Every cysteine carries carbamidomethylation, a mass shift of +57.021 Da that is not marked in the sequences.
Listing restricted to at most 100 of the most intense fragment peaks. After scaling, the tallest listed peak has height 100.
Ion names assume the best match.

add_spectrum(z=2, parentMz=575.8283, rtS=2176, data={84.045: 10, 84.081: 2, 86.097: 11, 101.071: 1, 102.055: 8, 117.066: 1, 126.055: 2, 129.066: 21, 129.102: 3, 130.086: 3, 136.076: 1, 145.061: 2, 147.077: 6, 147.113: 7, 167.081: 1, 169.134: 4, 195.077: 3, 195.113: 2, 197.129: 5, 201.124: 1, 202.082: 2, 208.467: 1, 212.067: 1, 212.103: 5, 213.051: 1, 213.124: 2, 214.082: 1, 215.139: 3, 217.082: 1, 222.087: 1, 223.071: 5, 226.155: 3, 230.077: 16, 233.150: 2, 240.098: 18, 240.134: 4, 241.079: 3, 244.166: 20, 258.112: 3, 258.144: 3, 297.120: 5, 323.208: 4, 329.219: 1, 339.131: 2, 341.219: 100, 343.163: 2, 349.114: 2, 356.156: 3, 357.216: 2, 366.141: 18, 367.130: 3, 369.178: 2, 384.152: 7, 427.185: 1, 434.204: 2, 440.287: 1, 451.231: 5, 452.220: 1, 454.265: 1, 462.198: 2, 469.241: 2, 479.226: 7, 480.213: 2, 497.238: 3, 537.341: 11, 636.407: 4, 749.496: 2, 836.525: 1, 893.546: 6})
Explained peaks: 147.113 (y1) | 244.166 (y2) | 341.219 (y3) | 440.287 (y4) | 537.341 (y5) | 636.407 (y6) | 749.496 (y7) | 836.525 (y8) | 893.546 (y9) | 258.112 (b2) | 129.102 (y1-H2O) | 130.086 (y1-NH3) | 226.155 (y2-H2O) | 323.208 (y3-H2O) | 240.098 (b2-H2O) | 297.120 (b3-H2O) | 384.152 (b4-H2O) | 497.238 (b5-H2O) | 102.055 (a1) | 117.066 (internal-GS-CO) | 145.061 (internal-GS) | 169.134 (internal-VP-CO) | 195.113 (internal-PP) | 197.129 (internal-VP) | 201.124 (internal-SL) | 240.134 (internal-GSL-H2O) | 258.144 (internal-GSL) | 357.216 (internal-GSLV) | 84.045 (immonium E-H2O) | 84.081 (immonium K-NH3) | 86.097 (immonium L/I) | 101.071 (immonium Q)
Sequence: EQGSLVPVPPK, almost certain
Calculated monoisotopic mass: 1149.6394 Da
Matched intensity: 66%
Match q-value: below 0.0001
Neutral mass: 1149.642 Da

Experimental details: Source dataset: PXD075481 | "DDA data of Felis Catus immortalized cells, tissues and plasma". This sample is of Felis catus origin. Conditions of this sample: material: brain tissue; health: healthy. Proteins were proteolysed with trypsin. Fragment spectra were generated by HCD and measured on Q Exactive HF.